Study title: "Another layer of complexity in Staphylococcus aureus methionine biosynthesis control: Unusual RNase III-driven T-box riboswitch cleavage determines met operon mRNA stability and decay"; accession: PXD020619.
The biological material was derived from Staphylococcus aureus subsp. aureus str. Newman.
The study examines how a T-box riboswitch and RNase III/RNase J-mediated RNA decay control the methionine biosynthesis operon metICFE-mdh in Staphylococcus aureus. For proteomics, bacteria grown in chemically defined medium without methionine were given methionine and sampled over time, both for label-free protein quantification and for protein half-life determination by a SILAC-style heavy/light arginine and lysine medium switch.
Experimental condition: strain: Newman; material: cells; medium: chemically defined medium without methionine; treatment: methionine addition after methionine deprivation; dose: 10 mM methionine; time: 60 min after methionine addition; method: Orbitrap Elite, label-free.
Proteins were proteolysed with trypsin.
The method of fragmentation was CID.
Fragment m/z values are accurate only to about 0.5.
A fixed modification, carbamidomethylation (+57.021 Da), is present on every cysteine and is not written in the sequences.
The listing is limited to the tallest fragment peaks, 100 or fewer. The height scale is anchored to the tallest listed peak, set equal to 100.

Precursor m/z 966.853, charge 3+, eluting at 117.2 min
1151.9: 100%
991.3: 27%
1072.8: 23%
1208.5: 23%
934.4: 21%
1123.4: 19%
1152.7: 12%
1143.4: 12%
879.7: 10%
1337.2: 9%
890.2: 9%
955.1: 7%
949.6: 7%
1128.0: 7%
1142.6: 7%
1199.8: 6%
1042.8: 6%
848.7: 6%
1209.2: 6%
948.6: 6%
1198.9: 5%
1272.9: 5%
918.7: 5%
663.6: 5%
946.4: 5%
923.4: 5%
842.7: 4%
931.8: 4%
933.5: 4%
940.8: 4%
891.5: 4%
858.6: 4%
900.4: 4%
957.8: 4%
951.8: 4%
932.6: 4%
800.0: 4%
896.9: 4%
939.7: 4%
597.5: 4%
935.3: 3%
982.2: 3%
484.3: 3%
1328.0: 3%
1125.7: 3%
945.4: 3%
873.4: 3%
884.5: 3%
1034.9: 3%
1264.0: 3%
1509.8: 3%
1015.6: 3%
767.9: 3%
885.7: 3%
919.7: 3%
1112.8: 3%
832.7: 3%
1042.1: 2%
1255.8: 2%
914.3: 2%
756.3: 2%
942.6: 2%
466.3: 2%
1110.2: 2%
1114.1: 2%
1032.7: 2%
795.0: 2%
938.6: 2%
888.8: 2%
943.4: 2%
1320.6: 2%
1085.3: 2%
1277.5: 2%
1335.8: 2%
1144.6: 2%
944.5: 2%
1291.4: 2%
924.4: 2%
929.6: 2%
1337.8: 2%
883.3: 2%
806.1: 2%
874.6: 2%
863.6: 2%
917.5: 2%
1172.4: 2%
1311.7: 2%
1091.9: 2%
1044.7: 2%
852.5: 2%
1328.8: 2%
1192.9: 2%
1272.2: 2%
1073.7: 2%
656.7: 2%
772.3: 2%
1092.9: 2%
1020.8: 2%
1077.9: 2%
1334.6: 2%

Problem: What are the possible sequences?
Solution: {"IIEQIGTYNPTSANAPEIKVDEALALK": "almost certain"}

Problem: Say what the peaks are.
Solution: 858.6 -> y8+; 934.4 -> y18++; 991.3 -> y19++; 1072.8 -> y20++; 1123.4 -> y21++; 1151.9 -> y22++; 1208.5 -> y23++; 1337.2 -> y25++; 484.3 -> b4+; 1032.7 -> b9+; 1143.4 -> y22-NH3++

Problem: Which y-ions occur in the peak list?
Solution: y8, y18, y19, y20, y21, y22, y23 and y25.

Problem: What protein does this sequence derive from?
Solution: Small ribosomal subunit protein bS16 (rpsP, A6QGD8), residues 33 to 59.